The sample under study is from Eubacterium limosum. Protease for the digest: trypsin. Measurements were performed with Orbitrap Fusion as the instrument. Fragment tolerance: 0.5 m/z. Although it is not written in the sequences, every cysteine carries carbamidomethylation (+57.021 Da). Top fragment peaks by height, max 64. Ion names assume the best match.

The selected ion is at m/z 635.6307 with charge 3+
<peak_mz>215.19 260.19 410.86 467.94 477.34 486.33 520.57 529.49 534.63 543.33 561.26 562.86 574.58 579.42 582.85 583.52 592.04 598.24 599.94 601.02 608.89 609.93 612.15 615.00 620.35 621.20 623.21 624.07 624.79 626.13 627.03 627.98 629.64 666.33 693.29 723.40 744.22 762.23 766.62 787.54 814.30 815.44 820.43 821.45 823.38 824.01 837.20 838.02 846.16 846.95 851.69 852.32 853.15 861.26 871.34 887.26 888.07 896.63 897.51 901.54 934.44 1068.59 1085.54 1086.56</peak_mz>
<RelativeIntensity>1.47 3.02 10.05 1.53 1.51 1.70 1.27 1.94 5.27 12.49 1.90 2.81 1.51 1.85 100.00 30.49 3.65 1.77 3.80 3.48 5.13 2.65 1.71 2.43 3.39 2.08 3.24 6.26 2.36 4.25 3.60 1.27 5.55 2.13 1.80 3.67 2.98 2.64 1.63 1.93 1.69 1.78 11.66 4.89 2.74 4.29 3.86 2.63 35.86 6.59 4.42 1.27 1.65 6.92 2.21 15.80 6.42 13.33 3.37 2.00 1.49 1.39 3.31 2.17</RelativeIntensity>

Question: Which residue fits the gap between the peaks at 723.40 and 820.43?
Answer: The gap equals 97.03 and corresponds to proline (P), which has a residue mass of 97.05.

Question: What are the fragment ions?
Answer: b11-H2O++ at 582.85, y16++ at 846.16, y17-H2O++ at 887.26, y17++ at 896.63, b10++ at 543.33, y8+ at 820.43, y8++ at 410.86, y8+ M+1 at 821.45, y7+ at 723.40, b12++ at 620.35, b10+ at 1085.54, y2+ at 260.19, b16++ at 823.38, b10+ M+1 at 1086.56, y6+ at 666.33

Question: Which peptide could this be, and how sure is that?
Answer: ITGM[Oxidation]TGHQENPGSGFDLK 99%

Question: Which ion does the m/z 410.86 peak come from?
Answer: You are looking at y8++ at m/z 410.86, which corresponds to the last 8 residues (PGSGFDLK), charge 2+.

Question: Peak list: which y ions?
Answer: y2, y6, y7, y8, y16 and y17.

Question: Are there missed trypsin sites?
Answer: The peptide contains none.